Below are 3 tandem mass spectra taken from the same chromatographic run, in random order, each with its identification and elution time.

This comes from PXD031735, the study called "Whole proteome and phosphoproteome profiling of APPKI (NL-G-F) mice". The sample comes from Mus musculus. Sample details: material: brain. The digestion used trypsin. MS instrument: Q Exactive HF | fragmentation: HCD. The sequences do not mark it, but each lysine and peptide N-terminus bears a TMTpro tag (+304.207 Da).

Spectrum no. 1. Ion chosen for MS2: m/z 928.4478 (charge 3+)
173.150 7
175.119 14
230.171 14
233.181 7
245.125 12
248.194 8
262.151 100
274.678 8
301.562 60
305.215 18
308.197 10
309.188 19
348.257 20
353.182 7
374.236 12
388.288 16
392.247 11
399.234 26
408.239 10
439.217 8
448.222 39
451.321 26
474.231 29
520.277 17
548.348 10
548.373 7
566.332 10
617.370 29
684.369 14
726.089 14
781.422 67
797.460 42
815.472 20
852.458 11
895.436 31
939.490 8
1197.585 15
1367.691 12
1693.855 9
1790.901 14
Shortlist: {"SRS[+79.9663]PT[+79.9663]PPSAAGLGSNSAPPIPDSR": "strong", "SRS[+79.9663]PTPPS[+79.9663]AAGLGSNSAPPIPDSR": "very weak"}
Peak identities, assuming the first:
175.119: y1
245.125: y2-NH3
262.151: y2
274.678: b2^2
305.215: cleaved tag
308.197: PPI internal
309.188: b3-H3PO4^2
353.182: PPSA internal
392.247: b1
448.222: b5-H3PO4^2
474.231: y4
520.277: PPIPD internal
548.348: b2
617.370: b3-H3PO4
684.369: y6
781.422: y7
852.458: y8
895.436: b5-H3PO4
939.490: y9
1197.585: y12
1367.691: y14
1693.855: y18
1790.901: y19
Eluted at 66.6 min

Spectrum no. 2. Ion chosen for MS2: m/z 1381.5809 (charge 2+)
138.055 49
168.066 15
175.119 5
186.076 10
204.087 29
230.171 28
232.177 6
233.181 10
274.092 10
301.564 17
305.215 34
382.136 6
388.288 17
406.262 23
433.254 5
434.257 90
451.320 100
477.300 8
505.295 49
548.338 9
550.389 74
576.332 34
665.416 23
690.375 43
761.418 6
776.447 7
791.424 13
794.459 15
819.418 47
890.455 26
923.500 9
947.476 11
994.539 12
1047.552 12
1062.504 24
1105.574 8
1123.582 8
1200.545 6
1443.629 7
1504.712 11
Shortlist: {"EAANEAGDS[+79.9663]S[+79.9663]QDEAEEDVK": "very strong"}
Peak identities:
305.215: cleaved tag
406.262: a1
434.257: b1
451.320: y1
477.300: a2
505.295: b2
548.338: a3
550.389: y2
576.332: b3
665.416: y3
690.375: b4
776.447: y4-H2O
791.424: a5
794.459: y4
819.418: b5
890.455: b6
923.500: y5
947.476: b7
994.539: y6
1062.504: b8
1105.574: y7-H2O
1123.582: y7
Eluted at 44.2 min

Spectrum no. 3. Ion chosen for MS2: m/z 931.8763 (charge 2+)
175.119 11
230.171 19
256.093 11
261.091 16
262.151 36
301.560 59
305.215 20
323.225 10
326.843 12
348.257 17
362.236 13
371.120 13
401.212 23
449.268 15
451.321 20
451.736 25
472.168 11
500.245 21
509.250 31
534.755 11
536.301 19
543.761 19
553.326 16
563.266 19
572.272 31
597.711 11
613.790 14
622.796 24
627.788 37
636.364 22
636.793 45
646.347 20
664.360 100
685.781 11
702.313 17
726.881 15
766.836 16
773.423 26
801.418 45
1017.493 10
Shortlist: {"GSSQHTDS[+79.9663]GEMEVD": "very strong"}
Peak identities:
261.091: EM internal
305.215: cleaved tag
362.236: b1
449.268: b2
500.245: b7-H2O^2
509.250: b7^2
536.301: b3
543.761: b8-H3PO4^2
572.272: b9-H3PO4^2
636.364: a4
636.793: b10-H3PO4^2
646.347: b4-H2O
664.360: b4
685.781: b10^2
702.313: b11-H3PO4^2
766.836: b12-H3PO4^2
773.423: a5
801.418: b5
1017.493: b7
Eluted at 20.1 min